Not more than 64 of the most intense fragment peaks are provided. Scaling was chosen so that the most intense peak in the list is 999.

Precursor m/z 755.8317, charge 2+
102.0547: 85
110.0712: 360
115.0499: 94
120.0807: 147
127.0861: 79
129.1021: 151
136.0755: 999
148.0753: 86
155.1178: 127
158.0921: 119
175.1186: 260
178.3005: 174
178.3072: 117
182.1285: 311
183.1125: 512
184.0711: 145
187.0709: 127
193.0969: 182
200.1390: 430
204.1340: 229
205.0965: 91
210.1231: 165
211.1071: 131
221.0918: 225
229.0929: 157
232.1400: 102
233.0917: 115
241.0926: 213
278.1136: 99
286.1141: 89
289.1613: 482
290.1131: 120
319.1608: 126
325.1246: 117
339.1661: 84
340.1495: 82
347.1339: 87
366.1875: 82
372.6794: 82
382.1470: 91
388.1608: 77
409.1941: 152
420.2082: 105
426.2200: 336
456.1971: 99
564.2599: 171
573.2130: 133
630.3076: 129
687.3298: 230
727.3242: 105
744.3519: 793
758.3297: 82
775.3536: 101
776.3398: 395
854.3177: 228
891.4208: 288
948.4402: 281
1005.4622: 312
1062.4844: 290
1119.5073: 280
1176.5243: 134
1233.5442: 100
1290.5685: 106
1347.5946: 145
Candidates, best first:
#1 YGGGGGGGGFGGGFHGGR (confidence 99%)
Modifications: none
Chemical formula: C65H87N23O20
Precursor mass error: -0.6 ppm
Intensity explained: 56%
Bonds covered: 16 of 17
Protein match: Uncharacterized protein (O3P69_006056, A0AAW0U7Y3)
Location: 199-216
Organism: Scylla paramamosain
Residues the ladder does not order: G13-F14
Assignments:
* 110.0712 = H immonium
* 115.0499 = int. GG
* 120.0807 = F immonium
* 136.0755 = Y immonium
* 158.0921 = y1-NH3
* 175.1186 = y1
* 193.0969 = a2
* 205.0965 = int. GF
* 221.0918 = b2
* 229.0929 = int. GGGG
* 232.1400 = y2
* 278.1136 = b3
* 289.1613 = y3
* 409.1941 = y4-NH3
* 426.2200 = y4
* 630.3076 = y6
* 687.3298 = y7
* 727.3242 = y8-NH3
* 744.3519 = y8
* 891.4208 = y9
* 948.4402 = y10
* 1005.4622 = y11
* 1062.4844 = y12
* 1119.5073 = y13
* 1176.5243 = y14
* 1233.5442 = y15
* 1290.5685 = y16
* 1347.5946 = y17

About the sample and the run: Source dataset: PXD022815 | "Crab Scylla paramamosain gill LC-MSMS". Sample organism: Scylla paramamosain. Enzymatic digestion was performed using trypsin. Instrument and fragmentation method: Orbitrap Fusion Lumos, HCD.